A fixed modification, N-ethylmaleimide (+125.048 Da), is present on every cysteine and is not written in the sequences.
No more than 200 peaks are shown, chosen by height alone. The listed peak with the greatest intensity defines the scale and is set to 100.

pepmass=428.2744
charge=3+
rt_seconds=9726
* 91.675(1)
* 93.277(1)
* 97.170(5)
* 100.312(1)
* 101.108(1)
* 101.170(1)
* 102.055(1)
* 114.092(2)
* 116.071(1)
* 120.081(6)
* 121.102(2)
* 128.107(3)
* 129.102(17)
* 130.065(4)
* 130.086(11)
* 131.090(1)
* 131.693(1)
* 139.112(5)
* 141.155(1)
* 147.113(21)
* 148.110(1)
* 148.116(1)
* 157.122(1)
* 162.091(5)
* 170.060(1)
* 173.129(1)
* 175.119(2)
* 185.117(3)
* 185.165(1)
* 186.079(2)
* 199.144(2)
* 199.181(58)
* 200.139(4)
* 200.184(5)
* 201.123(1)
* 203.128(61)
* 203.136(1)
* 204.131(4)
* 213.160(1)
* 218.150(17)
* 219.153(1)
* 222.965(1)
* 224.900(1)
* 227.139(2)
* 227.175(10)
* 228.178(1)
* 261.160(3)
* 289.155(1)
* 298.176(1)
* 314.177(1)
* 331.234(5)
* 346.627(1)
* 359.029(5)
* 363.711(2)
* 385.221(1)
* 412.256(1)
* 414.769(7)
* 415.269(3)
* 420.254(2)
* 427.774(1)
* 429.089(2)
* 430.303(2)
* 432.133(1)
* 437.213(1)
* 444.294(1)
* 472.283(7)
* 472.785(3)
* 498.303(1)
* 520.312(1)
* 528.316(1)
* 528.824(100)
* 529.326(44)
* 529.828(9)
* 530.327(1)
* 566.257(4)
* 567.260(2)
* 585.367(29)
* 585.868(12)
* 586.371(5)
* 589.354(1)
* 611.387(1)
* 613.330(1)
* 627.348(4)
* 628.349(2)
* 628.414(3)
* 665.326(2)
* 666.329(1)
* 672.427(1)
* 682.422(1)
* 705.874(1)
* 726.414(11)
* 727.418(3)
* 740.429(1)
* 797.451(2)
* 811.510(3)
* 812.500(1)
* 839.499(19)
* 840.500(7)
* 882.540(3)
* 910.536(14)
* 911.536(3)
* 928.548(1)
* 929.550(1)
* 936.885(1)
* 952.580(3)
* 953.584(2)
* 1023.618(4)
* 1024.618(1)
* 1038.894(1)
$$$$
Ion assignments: imm(K) = 101.11 | imm(E) = 102.06 | y1-H2O = 129.10 | y1-NH3 = 130.09 | y1-NH3 isotope = 131.09 | y1 = 147.11 | y1 isotope = 148.12 | int. VL-CO = 185.17 | a2 = 199.18 | y2-H2O = 200.14 | a2 isotope = 200.18 | y2-NH3 = 201.12 | int. VL = 213.16 | y2 = 218.15 | y2 isotope = 219.15 | b2 = 227.18 | b2 isotope = 228.18 | y3 = 331.23 | int. LDR = 385.22 | y7²⁺ = 414.77 | y7²⁺ isotope = 415.27 | y4 = 430.30 | y8²⁺ = 472.28 | y8²⁺ isotope = 472.79 | int. ILDR = 498.30 | y9-NH3²⁺ = 520.31 | y9²⁺ = 528.82 | y9²⁺ isotope = 529.33 | y9²⁺ 2nd isotope = 529.83 | y9²⁺ 3rd isotope = 530.33 | y10²⁺ = 585.37 | y10²⁺ isotope = 585.87 | y10²⁺ 2nd isotope = 586.37 | b5 = 611.39 | y6 = 672.43 | y7-NH3 = 811.51 | b8 = 952.58 | b8 isotope = 953.58
Putative IDs:
* LILDRLEVLAK, 0.99
Formula: C59H107N15O16; Precursor mass error: -0.5 ppm; Share of listed intensity explained: 62%; Bond coverage: 9 of 10; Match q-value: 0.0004

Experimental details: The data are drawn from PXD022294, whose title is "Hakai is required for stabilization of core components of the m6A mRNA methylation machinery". Taxon: Drosophila melanogaster. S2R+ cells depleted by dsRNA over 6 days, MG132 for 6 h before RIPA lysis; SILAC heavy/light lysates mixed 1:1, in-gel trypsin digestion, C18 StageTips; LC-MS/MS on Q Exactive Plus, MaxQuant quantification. Experimental condition: strain: S2R+; material: cells; genotype: control knockdown (lacZ dsRNA). The protease used was trypsin. The instrument was Q Exactive Plus, and the fragmentation method was HCD.